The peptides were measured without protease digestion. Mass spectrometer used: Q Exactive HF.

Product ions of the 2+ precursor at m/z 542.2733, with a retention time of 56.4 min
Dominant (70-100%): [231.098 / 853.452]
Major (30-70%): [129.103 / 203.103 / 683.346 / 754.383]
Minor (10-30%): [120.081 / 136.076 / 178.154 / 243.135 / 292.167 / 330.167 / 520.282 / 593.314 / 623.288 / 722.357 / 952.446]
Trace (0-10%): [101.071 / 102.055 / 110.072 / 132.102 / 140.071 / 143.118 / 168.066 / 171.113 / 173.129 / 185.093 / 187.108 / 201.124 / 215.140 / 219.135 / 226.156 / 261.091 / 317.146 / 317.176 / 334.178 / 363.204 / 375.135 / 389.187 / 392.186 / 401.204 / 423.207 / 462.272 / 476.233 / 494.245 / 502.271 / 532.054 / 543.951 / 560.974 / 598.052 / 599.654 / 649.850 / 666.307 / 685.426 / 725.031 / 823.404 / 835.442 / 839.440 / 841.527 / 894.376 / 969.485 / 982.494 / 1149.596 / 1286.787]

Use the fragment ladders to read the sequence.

Given a precursor m/z of 542.2733 and a charge of 2+, the neutral mass equals 1082.532 Da.

y ladder as read from the C-terminus, with water plus a proton (19.018) as the base:
y1 132.102: +113.084 = L/I
y3 392.186: +260.084 = a gap that may be E + M (this step gives no order)
y4 520.282: +128.096 = K
y5 683.346: +163.064 = Y
y6 754.383: +71.037 = A
y7 853.452: +99.069 = V
y8 982.494: +129.042 = E
Difference between MH+ and the last y ion: 101.05 = T

Starting from a proton (1.007), the b series reads from the N-terminus:
b2 231.098: +230.091 = a gap that may be E + T, or M + V (this step gives no order)
b3 330.167: +99.069 = V
b4 401.204: +71.037 = A
b(n) 823.404: +422.200 = an open gap
b(n) 952.446: +129.042 = E
From the last b ion to the whole peptide (MH+ - H2O): 113.08 = L/I

From b 823.404, y 392.186 and the neutral mass: 131.04 = M

The matched peptide is TEVAYKMEL, calculated mass 1082.532 Da. Note that the steps do not separate L from I.

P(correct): 99%
Ion assignments: y1 = 132.102, y3 = 392.186, y4 = 520.282, y5 = 683.346, y6 = 754.383, y7 = 853.452, y8 = 982.494, b2 = 231.098, b3 = 330.167, b4 = 401.204, b7 = 823.404, b8 = 952.446, y2-H2O = 243.135, y4-H2O = 502.271, y7-H2O = 835.442, a2 = 203.103, int. VA-CO = 143.118, int. VA = 171.113, int. ME = 261.091, int. YK = 292.167, int. VAY = 334.178, int. AYK = 363.204, int. KME = 389.187, int. YKM = 423.207, int. VAYK = 462.272, int. AYKM = 494.245, Imm-E = 102.055, Imm-Y = 136.076